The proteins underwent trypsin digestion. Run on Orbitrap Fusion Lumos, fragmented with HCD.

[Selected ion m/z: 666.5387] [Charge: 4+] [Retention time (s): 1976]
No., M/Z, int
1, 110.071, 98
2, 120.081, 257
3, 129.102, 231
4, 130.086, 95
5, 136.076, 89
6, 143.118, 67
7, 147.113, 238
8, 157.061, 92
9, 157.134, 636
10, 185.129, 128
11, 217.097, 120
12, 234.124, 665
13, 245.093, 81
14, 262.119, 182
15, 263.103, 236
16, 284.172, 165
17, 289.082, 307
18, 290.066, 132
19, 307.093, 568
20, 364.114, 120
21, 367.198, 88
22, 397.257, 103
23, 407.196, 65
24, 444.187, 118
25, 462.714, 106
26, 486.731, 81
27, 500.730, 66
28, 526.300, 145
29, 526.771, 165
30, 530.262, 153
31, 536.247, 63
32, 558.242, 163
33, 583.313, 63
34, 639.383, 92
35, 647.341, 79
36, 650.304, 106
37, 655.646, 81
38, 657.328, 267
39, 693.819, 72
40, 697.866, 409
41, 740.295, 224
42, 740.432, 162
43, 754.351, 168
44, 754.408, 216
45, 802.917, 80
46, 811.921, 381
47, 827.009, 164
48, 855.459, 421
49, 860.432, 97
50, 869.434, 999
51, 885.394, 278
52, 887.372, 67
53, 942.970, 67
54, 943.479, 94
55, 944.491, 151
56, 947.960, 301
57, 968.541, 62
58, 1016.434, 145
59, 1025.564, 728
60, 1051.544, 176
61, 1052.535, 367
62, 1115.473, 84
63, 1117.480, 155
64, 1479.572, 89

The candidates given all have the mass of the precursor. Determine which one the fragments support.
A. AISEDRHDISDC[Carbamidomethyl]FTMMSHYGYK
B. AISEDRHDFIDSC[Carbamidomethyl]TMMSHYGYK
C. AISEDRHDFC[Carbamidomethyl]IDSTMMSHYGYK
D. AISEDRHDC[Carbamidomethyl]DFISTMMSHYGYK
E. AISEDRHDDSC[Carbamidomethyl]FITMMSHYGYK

Chosen: B (AISEDRHDFIDSC[Carbamidomethyl]TMMSHYGYK). Matched b and y ions by option: 10 for A, 15 for B, 11 for C, 10 for D and 10 for E.

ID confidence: 0.99
Marked peaks: Imm-H (110.07); Imm-F (120.08); y1-H2O (129.10); y1-NH3 (130.09); Imm-Y (136.08); y1 (147.11); a2 (157.13); b2 (185.13); y3 (367.20); b8^2 (462.71); y4 (530.26); b9^2 (536.25); b11^2 (650.30); b12^2 (693.82); y12^2 (740.30); y6 (754.35); y20^3 (827.01); y7 (885.39); y8 (1016.43); y9 (1117.48); y12 (1479.57)